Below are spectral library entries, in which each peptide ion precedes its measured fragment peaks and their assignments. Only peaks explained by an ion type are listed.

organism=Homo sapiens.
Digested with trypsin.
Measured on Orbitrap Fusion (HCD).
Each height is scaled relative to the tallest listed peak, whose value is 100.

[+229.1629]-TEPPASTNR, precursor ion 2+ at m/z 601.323
1. 112.087:3.6 imm R-17
2. 158.092:4.2 y1-17
3. 175.119:19.7 y1
4. 230.170:24.7 whole tag
5. 272.135:6.0 y2-17
6. 289.161:2.6 y2
7. 303.224:6.7 a1
8. 331.217:17.8 b1
9. 371.696:3.0 y7^2
10. 373.183:3.4 y3-17
11. 432.265:14.8 a2
12. 442.249:3.3 b2-18
13. 460.260:68.4 b2
14. 477.240:2.5 y4
15. 557.312:7.9 b3
16. 568.275:2.9 int PPASTN
17. 592.317:25.8 parent-18^2
18. 645.332:9.4 y6
19. 697.409:4.2 a5
20. 724.376:4.7 y7-18
21. 725.351:5.5 y7-17
22. 725.404:14.3 b5
23. 742.385:100.0 y7
24. 784.435:2.4 a6
25. 794.426:3.5 b6-18
26. 812.434:14.1 b6
27. 853.417:3.7 y8-18
28. 871.426:17.2 y8
29. 895.470:3.2 b7-18
30. 913.482:5.1 b7
31. 1027.520:12.6 b8
Confidence: 99%

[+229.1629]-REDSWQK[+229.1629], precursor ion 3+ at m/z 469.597
1. 159.092:28.2 imm W
2. 230.170:50.0 whole tag
3. 315.674:100.0 b3^2
4. 359.190:8.4 b4^2
5. 376.275:51.6 y1
6. 452.228:5.0 b5^2
7. 463.597:5.3 parent-18^3
8. 463.926:12.0 parent-17^3
9. 487.308:20.7 y2-17
10. 504.334:44.7 y2
11. 516.259:6.6 b6^2
12. 613.314:14.6 b3-17
13. 630.341:6.5 b3
14. 690.417:7.9 y3
15. 700.346:23.6 b4-17
16. 777.446:34.5 y4
17. 875.454:4.5 y5-17
18. 886.426:5.9 b5-17
Confidence: 95%

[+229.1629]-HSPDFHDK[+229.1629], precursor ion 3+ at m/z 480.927
1. 110.071:53.6 imm H
2. 120.081:13.2 imm F
3. 213.087:4.7 int PD
4. 230.170:28.3 whole tag
5. 253.093:5.0 int HD
6. 257.139:7.4 int FH-28
7. 285.134:15.5 int FH
8. 314.684:60.2 y3^2
9. 324.668:4.0 b4-18^2
10. 333.673:16.2 b4^2
11. 339.233:4.2 a1
12. 367.229:16.1 b1
13. 376.275:71.1 y1
14. 388.218:24.6 y4^2
15. 400.161:2.7 int DFH
16. 426.266:3.3 a2
17. 436.250:2.5 b2-18
18. 454.261:25.5 b2
19. 473.292:2.5 y2-18
20. 474.922:5.0 parent-18^3
21. 475.738:4.1 b6^2
22. 491.302:100.0 y2
23. 494.259:4.2 y6^2
24. 533.251:5.1 b7^2
25. 537.773:6.5 y7^2
26. 628.362:21.8 y3
27. 648.330:4.3 b4-18
28. 666.341:92.5 b4
29. 775.431:5.2 y4
30. 785.415:15.2 a5
31. 813.410:32.1 b5
32. 890.459:3.0 y5
33. 987.511:4.9 y6
34. 1074.545:2.8 y7
Confidence: 99%

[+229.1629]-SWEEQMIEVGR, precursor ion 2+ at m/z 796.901
1. 102.055:10.4 imm E
2. 104.053:11.3 imm M
3. 158.093:12.1 y1-17
4. 159.091:13.1 imm W
5. 175.119:47.6 y1
6. 215.114:19.2 y2-17
7. 230.170:100.0 whole tag
8. 232.141:15.1 y2
9. 243.133:12.0 int IE
10. 289.207:17.6 a1
11. 317.202:47.9 b1
12. 331.209:57.2 y3
13. 460.252:16.0 y4
14. 475.286:12.9 a2
15. 503.282:17.4 b2
16. 573.335:9.6 y5
17. 604.330:10.9 a3
18. 632.325:47.5 b3
19. 704.379:13.1 y6
20. 733.369:11.3 a4
21. 761.367:41.7 b4
22. 787.896:46.3 parent-18^2
23. 832.437:40.7 y7
24. 889.427:80.2 b5
25. 961.478:44.5 y8
26. 992.469:8.1 a6
27. 1020.465:88.8 b6
28. 1090.522:31.2 y9
29. 1133.550:34.7 b7
30. 1262.594:73.4 b8
31. 1276.600:55.8 y10
32. 1361.656:10.8 b9
Confidence: 99%

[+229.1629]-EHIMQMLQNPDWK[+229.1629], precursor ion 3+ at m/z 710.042
1. 101.071:20.7 imm Q
2. 104.053:4.0 imm M
3. 213.087:5.5 int PD
4. 230.170:13.1 whole tag
5. 242.150:3.3 int LQ
6. 260.106:6.2 int MQ
7. 305.182:8.2 b3^2
8. 359.212:5.3 b1
9. 370.702:9.6 b4^2
10. 373.190:4.0 int IMQ
11. 376.275:24.1 y1
12. 387.721:13.4 y4^2
13. 434.731:100.0 b5^2
14. 496.272:28.8 b2
15. 500.252:29.7 b6^2
16. 556.796:4.8 b7^2
17. 562.355:54.3 y2
18. 581.362:4.5 a3
19. 609.357:26.8 b3
20. 677.382:18.7 y3
21. 740.397:29.3 b4
22. 756.428:4.5 y4-18
23. 774.436:70.9 y4
24. 868.456:27.1 b5
25. 871.457:4.7 y5-17
26. 888.485:20.7 y5
27. 971.506:3.4 a6
28. 999.501:24.3 b6
29. 1016.546:6.9 y6
30. 1112.584:13.7 b7
31. 1129.623:4.4 y7
32. 1240.638:5.1 b8
33. 1354.678:4.6 b9
Confidence: 99%